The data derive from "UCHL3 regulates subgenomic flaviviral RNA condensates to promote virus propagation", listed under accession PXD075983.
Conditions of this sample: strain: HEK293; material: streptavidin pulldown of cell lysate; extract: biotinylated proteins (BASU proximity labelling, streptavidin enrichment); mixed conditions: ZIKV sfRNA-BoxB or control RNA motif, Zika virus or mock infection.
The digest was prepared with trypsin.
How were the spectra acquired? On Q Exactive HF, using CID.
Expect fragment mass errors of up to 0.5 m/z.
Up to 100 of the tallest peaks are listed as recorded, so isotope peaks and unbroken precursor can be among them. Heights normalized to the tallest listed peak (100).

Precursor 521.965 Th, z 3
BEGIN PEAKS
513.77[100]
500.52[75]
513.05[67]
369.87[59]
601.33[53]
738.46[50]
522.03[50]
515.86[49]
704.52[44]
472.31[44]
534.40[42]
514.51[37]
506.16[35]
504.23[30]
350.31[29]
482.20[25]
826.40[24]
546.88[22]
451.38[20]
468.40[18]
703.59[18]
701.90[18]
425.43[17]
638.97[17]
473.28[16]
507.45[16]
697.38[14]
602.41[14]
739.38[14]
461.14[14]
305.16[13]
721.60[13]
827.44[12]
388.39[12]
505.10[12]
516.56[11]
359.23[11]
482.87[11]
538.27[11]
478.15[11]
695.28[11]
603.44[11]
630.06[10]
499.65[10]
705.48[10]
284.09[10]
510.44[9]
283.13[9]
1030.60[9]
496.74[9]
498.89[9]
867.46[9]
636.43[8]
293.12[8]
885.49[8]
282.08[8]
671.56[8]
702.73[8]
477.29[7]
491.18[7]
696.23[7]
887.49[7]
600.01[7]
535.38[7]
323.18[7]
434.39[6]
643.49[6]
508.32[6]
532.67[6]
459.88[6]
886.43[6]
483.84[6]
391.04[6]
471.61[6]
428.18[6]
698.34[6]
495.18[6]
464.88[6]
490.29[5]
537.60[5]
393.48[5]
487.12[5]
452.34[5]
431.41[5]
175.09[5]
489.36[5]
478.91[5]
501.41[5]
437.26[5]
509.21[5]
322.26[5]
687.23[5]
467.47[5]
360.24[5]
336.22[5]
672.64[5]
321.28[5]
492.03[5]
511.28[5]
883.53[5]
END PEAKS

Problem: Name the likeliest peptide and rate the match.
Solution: TK(tmtpro)YEHELALR, probability 0.99

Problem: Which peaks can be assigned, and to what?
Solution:
- 175.09: y1 +R
- 359.23: y3 +AL
- 472.31: y4 +L
- 601.33: y5 +E
- 738.46: y6 +H
- 369.87: y6²⁺
- 867.46: y7 +E
- 434.39: y7²⁺
- 1030.60: y8 +Y
- 515.86: y8²⁺
- 534.40: b2 +TK(tmtpro)
- 697.38: b3 +Y
- 826.40: b4 +E
- 482.20: b5²⁺ +H
- 546.88: b6²⁺ +E
- 638.97: b8²⁺ +LA
- 695.28: b9²⁺ +L
- 630.06: b8-H2O²⁺
- 473.28: y4 M+1
- 535.38: b2 M+1
- 602.41: y5 M+1
- 698.34: b3 M+1
- 739.38: y6 M+1
- 827.44: b4 M+1

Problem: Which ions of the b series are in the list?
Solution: b2, b3, b4, b5, b6, b8 and b9.

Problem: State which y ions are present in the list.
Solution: y1, y3, y4, y5, y6, y7 and y8.

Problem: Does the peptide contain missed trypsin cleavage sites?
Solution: Yes, 1: after K2.

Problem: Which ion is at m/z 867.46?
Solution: The peak at m/z 867.46 is y7: the last 7 residues (EHELALR), charge 1+.